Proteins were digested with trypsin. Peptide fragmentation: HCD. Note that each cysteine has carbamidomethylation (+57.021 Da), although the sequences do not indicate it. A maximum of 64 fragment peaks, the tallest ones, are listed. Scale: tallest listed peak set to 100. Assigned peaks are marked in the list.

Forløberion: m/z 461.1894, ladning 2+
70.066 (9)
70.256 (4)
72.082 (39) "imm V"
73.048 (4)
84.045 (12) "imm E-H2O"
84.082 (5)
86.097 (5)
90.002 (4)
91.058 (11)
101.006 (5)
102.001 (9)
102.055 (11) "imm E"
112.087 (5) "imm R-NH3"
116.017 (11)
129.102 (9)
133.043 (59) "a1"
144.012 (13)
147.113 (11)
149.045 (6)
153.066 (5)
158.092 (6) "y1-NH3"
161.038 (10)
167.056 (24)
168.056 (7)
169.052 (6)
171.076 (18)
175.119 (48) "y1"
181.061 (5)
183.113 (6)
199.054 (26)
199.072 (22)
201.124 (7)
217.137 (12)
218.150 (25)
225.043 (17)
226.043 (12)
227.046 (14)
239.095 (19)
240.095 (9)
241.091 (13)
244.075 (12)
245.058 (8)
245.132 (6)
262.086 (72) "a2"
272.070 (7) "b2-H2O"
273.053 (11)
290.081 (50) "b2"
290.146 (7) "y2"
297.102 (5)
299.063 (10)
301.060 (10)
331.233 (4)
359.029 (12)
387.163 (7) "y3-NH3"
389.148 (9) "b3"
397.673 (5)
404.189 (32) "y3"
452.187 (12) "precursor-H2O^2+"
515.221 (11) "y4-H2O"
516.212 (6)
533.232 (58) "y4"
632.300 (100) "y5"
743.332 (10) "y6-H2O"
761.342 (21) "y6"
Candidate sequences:
- CEVENDR	0.99
Mods: only the fixed ones
Calculated mass: 920.3658 Da
Error: -1.7 ppm
Matched intensity: 56%
Bond coverage: 6 of 6
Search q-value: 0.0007
Precursor neutral mass: 920.364 Da
Termini: one end was not made by the enzyme
Residues the ladder does not order: none